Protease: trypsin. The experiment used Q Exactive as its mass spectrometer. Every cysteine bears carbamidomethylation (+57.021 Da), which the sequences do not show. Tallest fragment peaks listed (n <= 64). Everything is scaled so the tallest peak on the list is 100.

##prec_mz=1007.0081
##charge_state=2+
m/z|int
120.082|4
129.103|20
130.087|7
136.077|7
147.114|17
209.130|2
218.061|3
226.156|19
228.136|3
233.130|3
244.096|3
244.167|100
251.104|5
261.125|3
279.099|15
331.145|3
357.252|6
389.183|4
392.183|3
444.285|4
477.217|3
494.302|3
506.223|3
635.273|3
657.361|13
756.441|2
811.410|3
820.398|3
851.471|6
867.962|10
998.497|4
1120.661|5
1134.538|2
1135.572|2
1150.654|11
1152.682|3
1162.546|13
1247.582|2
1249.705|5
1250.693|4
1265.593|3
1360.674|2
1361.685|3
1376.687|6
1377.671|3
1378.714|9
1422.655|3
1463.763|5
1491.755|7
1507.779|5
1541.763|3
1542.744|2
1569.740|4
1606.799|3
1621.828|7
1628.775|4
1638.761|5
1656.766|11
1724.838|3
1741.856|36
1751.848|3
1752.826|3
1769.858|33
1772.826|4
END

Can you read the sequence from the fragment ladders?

The precursor ion at m/z 1007.0081 carries charge 2+, so its neutral mass is 2012.002 Da.

With water plus a proton (19.018) as the starting point, the y ladder from the C-terminus reads:
y1 147.114: +128.096 = K
y2 244.167: +97.053 = P
y3 357.252: +113.085 = L/I
y4 444.285: +87.033 = S
y ion 851.471: +407.186 = a gap of unknown composition
y ion 1120.661: +269.190 = a gap, perhaps L/I + R
y ion 1249.705: +129.044 = E
y ion 1507.779: +258.074 = perhaps E + E
y ion 1621.828: +114.049 = N
MH+ minus the last y ion: 391.18 = a gap of unknown composition

Start at 1.007 (a proton) and follow the b series from the N-terminus:
b2 279.099: +278.092 = a gap, perhaps D + Y, or F + M, or M + M(+15.99)
b3 392.183: +113.084 = L/I
b4 506.223: +114.040 = N
b5 635.273: +129.050 = E
b ion 1162.546: +527.273 = a gap of unknown composition
b ion 1422.655: +260.109 = a gap, perhaps L/I + M(+15.99), or P + Y
b ion 1569.740: +147.085 = F
b ion 1656.766: +87.026 = S
b ion 1769.858: +113.092 = L/I
Beyond the last b ion, up to the whole peptide (MH+, less water): 225.14 = a gap, perhaps K + P

The complement of y 1249.705 lies 129.04 from b 635.273: E

These singly charged ions give only part of the sequence: [gap 278.092]LNEEE[gap 269.190][gap 260.109]FSLPK. L is written for L/I.

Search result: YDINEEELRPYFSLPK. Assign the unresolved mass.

- YD: calculated 278.090, observed 278.092
- LR: calculated 269.185, observed 269.190
- PY: calculated 260.116, observed 260.109
Calculated mass 2011.989 Da; observed 2012.002 Da.

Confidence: 99%
What each peak is:
120.082,Imm-F
129.103,y1-18
130.087,y1-17
136.077,Imm-Y
147.114,y1
226.156,y2-18
228.136,internal IN
233.130,internal PY-28
244.096,internal NE
244.167,y2
251.104,a2
261.125,internal PY
279.099,b2
357.252,y3
392.183,b3
444.285,y4
506.223,b4
635.273,b5
811.410,y13^2+
851.471,y7
867.962,y14^2+
998.497,p-17^2+
1120.661,y9
1162.546,b9
1249.705,y10
1422.655,b11
1507.779,y12
1569.740,b12
1621.828,y13
1628.775,a13
1638.761,b13-18
1656.766,b13
1741.856,a14
1751.848,b14-18
1752.826,b14-17
1769.858,b14